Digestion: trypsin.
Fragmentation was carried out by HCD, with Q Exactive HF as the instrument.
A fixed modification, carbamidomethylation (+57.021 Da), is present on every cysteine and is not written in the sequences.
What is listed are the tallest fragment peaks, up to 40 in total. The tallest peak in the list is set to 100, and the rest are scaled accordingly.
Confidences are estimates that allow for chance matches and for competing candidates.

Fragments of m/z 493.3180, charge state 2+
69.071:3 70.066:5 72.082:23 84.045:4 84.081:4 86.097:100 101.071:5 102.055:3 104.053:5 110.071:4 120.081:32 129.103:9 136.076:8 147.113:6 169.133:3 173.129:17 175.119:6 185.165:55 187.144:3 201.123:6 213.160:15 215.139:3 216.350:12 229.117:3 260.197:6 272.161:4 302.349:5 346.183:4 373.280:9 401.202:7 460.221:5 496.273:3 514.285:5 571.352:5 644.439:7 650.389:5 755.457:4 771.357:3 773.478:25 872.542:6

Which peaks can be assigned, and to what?
y1+ +K (147.113); y2+ +L (260.197); y3+ +I (373.280); y6+ +TAV (644.439); y7+ +E (773.478); y8+ +V (872.542); b2+ +IV (213.160); b5+ +ETA (514.285); y1-H2O+ (129.103); y7-H2O+ (755.457); b5-H2O+ (496.273); a2+ (185.165); VE-CO internal (201.123); VE internal (229.117); TAV internal (272.161); VETA internal (401.202); immonium V (72.082); immonium E-H2O (84.045); immonium K-NH3 (84.081); immonium L/I (86.097); immonium E (102.055)

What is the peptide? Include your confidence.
{"IVETAVILK": 0.99}